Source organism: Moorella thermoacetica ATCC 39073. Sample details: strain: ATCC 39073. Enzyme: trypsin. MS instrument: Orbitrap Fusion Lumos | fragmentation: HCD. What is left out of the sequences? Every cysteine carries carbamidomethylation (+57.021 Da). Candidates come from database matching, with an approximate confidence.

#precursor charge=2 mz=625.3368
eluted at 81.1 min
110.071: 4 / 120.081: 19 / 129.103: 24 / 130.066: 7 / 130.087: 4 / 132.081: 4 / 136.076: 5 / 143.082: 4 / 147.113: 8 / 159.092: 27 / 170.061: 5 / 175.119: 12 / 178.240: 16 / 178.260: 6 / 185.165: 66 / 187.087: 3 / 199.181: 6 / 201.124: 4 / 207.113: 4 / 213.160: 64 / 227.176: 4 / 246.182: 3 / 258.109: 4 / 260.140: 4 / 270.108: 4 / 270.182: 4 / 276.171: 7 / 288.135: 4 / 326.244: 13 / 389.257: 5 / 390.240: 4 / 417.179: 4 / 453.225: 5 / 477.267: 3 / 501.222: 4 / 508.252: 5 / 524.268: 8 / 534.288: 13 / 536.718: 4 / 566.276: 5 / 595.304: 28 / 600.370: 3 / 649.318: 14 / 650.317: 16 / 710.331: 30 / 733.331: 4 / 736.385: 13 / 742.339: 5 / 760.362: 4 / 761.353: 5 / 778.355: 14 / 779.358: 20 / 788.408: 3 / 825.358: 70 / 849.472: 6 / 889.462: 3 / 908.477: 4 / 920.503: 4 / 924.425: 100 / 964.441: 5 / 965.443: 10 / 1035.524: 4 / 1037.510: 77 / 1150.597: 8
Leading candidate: VLIVDDAAFMR, firm, 99%
Molecular formula: C56H92N14O16S
Calculated monoisotopic mass: 1248.6536 Da
Mass error: +4.3 ppm
Explained intensity: 61%
Backbone bonds with an ion: 9 of 10
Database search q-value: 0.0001
Neutral mass: 1248.659 Da
Order taken from the database: F9-M10
What each peak is:
110.071: 4 = unassigned / 120.081: 19 = imm. F / 129.103: 24 = unassigned / 130.066: 7 = unassigned / 130.087: 4 = unassigned / 132.081: 4 = unassigned / 136.076: 5 = unassigned / 143.082: 4 = internal AA / 147.113: 8 = unassigned / 159.092: 27 = unassigned / 170.061: 5 = unassigned / 175.119: 12 = y1 / 178.240: 16 = unassigned / 178.260: 6 = unassigned / 185.165: 66 = a2 / 187.087: 3 = unassigned / 199.181: 6 = internal LI-CO / 201.124: 4 = unassigned / 207.113: 4 = unassigned / 213.160: 64 = b2 / 227.176: 4 = internal LI / 246.182: 3 = unassigned / 258.109: 4 = internal DAA / 260.140: 4 = unassigned / 270.108: 4 = unassigned / 270.182: 4 = unassigned / 276.171: 7 = unassigned / 288.135: 4 = unassigned / 326.244: 13 = b3 / 389.257: 5 = unassigned / 390.240: 4 = unassigned / 417.179: 4 = unassigned / 453.225: 5 = y3 / 477.267: 3 = unassigned / 501.222: 4 = unassigned / 508.252: 5 = unassigned / 524.268: 8 = y4 / 534.288: 13 = unassigned / 536.718: 4 = unassigned / 566.276: 5 = unassigned / 595.304: 28 = y5 / 600.370: 3 = unassigned / 649.318: 14 = unassigned / 650.317: 16 = unassigned / 710.331: 30 = y6 / 733.331: 4 = unassigned / 736.385: 13 = unassigned / 742.339: 5 = unassigned / 760.362: 4 = unassigned / 761.353: 5 = unassigned / 778.355: 14 = unassigned / 779.358: 20 = unassigned / 788.408: 3 = unassigned / 825.358: 70 = y7 / 849.472: 6 = unassigned / 889.462: 3 = unassigned / 908.477: 4 = unassigned / 920.503: 4 = unassigned / 924.425: 100 = y8 / 964.441: 5 = unassigned / 965.443: 10 = unassigned / 1035.524: 4 = unassigned / 1037.510: 77 = y9 / 1150.597: 8 = y10